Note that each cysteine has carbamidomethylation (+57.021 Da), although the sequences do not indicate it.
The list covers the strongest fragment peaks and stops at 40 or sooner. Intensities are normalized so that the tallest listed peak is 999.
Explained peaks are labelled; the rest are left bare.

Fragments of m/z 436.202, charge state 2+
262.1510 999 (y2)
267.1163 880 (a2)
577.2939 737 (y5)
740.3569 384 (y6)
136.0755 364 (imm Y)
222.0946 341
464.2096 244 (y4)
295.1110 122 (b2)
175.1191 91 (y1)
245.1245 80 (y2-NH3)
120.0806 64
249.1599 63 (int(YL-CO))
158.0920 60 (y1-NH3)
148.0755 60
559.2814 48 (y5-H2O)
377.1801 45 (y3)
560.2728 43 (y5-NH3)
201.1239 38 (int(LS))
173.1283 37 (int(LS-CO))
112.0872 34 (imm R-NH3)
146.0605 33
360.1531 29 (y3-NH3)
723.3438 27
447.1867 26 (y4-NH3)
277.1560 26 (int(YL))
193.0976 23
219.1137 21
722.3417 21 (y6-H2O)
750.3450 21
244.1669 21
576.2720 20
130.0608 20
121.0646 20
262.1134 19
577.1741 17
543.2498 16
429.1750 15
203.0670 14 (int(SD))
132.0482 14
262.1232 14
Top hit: MYLSDSR
Est. probability: 0.99
Modified residues: none; Calculated monoisotopic mass: 870.3906 Da; Intensity explained: 85%; Cleavages seen: 6 of 6; Protein: Uromodulin (UMOD, P07911); Organism: Homo sapiens; Measured neutral mass: 870.389 Da; Order not fixed by the main ion series: none

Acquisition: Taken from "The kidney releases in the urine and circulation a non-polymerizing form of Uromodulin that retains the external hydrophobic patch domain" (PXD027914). The sample analysed here came from Homo sapiens. The digest was prepared with trypsin. Peptide fragmentation: HCD.